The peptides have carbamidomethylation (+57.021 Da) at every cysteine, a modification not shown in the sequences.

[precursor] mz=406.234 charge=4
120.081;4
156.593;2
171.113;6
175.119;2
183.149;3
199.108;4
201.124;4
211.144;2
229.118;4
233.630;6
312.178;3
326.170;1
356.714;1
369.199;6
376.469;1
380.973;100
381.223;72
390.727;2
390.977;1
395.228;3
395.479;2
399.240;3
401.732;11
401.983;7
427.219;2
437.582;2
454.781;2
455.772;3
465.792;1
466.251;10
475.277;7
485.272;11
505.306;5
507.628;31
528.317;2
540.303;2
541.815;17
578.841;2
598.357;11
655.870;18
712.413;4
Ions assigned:
y1+ 175.119
y2+ 312.178
y2++ 156.593
y3+ 369.199
y4+ 466.251
y4++ 233.630
y8++ 485.272
y9++ 541.815
y10++ 598.357
y10+++ 399.240
y11+++ 437.582
y12++ 712.413
y12+++ 475.277
y13+++ 507.628
y13++++ 380.973
b2+ 199.108
b4+ 427.219
b5+ 540.303
b8++ 455.772
b9++ 505.306
b10++ 578.841
b12++ 655.870
a2+ 171.113
p-H2O++++ 401.732
internal PL-CO 183.149
internal LD-CO 201.124
internal PL 211.144
internal LD 229.118
internal PLD 326.170
immonium F 120.081
y13++++ isotope 381.223
p-H2O++++ isotope 401.983
Possible sequences:
- TPLDILTRVFPGHR, probability 99%
Mods: none
Formula: C74H120N22O19
Share of listed intensity explained: 96%
Observed mass: 1620.907 Da
Order taken from the database: T7-R8

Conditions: Fragmented using HCD. The sample consists of synthetic peptides.